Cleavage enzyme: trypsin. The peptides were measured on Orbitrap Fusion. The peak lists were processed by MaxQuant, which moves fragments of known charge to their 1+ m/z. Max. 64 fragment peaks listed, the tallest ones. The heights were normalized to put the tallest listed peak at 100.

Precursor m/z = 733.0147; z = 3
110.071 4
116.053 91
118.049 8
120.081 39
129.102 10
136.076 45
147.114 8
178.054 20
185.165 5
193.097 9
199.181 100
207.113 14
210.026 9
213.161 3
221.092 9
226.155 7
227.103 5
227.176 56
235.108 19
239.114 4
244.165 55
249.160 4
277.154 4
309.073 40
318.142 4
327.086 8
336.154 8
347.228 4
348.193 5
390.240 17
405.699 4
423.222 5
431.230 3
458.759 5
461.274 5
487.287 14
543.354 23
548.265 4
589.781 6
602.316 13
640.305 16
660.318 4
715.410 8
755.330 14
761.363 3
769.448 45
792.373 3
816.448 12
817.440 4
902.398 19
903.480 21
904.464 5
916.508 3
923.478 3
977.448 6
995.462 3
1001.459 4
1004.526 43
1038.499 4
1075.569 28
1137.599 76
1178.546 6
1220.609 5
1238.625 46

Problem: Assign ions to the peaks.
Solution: 640.31 y5, 755.33 y6, 902.40 y7, 1001.46 y8, 239.11 b2, 405.70 b7++, 923.48 b8, 1038.50 b9, 548.27 b10++, 792.37 b7-H2O, 1178.55 b11-H2O, 589.78 b11-H2O++, 110.07 H immonium, 120.08 F immonium, 136.08 Y immonium

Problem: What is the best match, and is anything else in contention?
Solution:
#1 THYHGTLIDGTVFDSSYQR 0.99

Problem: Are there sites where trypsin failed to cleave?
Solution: None were missed.

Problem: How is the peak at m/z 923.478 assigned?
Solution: m/z 923.478 is due to b8, that is, the first 8 residues (THYHGTLI), charge 1+.